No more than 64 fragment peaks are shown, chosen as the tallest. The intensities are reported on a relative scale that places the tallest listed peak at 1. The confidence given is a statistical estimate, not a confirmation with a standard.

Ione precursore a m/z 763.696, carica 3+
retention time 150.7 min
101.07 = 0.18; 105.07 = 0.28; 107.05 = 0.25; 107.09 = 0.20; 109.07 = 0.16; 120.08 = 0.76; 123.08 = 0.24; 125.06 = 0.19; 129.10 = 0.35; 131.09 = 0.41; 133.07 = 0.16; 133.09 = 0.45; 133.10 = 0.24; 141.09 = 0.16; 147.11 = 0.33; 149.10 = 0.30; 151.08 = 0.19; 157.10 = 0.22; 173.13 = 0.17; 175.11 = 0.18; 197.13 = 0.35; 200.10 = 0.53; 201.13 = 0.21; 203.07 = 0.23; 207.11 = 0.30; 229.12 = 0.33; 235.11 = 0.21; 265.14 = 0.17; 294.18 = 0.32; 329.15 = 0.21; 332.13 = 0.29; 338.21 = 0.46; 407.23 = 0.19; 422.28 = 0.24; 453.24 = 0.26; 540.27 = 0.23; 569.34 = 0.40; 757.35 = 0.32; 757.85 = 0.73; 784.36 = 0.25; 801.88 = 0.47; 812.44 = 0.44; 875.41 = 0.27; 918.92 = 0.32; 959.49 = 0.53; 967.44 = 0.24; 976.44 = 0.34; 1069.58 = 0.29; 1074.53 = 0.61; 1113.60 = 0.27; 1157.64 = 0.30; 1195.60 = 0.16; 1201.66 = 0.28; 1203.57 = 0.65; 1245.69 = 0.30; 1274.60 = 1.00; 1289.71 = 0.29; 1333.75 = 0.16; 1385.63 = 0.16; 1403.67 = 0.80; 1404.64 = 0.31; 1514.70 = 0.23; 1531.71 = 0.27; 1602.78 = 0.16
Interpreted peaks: 147.11 (y1); 294.18 (y2); 422.28 (y3); 569.34 (y4); 812.44 (y6); 959.49 (y7); 1074.53 (y8); 1203.57 (y9); 1274.60 (y10); 1403.67 (y11); 1531.71 (y12); 801.88 (y13²⁺); 875.41 (y14²⁺); 918.92 (y15²⁺); 976.44 (y16²⁺); 338.21 (b3); 453.24 (b4); 540.27 (b5); 129.10 (y1-H2O); 1385.63 (y11-H2O); 1514.70 (y12-NH3); 757.35 (y12-H2O²⁺); 757.85 (y12-NH3²⁺); 967.44 (y16-H2O²⁺); 207.11 (b2-H2O); 197.13 (a2); 200.10 (internal AQ); 203.07 (internal DS); 229.12 (internal LD); 235.11 (internal SF); 329.15 (internal AQE); 101.07 (immonium Q); 120.08 (immonium F)
Assignment: [-17.0265]-QLLDSFAQEAEDFNEFKFK - very strong
Modifications: cyclisation to pyroglutamate on the N-terminus; Share of listed intensity explained: 64%; Cleavages seen: 15 of 18; Source protein: Mitochondrial 15S rRNA processing factor CCM1 (CCM1, P48237); Protein's organism: Saccharomyces cerevisiae; Neutral mass: 2288.066 Da; Stretches of unproven order: Q1-L3, N14-E15

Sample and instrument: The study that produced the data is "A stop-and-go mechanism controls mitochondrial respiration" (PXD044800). Organism of origin: Saccharomyces cerevisiae. Cleaved with trypsin. MS instrument: Orbitrap Exploris 480.